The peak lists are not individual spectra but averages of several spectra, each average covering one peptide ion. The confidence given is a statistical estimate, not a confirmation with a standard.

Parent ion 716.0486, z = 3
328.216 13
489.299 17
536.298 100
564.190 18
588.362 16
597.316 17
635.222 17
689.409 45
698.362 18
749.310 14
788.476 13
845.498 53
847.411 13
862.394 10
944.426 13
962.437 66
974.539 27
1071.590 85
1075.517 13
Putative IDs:
1. TILASETMDIPEGVTVTVAAK 99%
Modified residues: none | Calculated mass: 2145.1239 Da | Cleavages seen: 10 of 20 | Residues whose order the peaks leave open: T1-L3, A4-M8, T17-K21
Annotated peaks:
328.216 13 b3
489.299 17 y5
536.298 100 y11^2
564.190 18 n/a
588.362 16 y6
597.316 17 b6-18
635.222 17 n/a
689.409 45 y7
698.362 18 b7-18
749.310 14 n/a
788.476 13 y8
845.498 53 y9
847.411 13 b8
862.394 10 n/a
944.426 13 b9-18
962.437 66 b9
974.539 27 y10
1071.590 85 y11
1075.517 13 b10

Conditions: Taxonomy: Zea mays. The method of fragmentation was CID.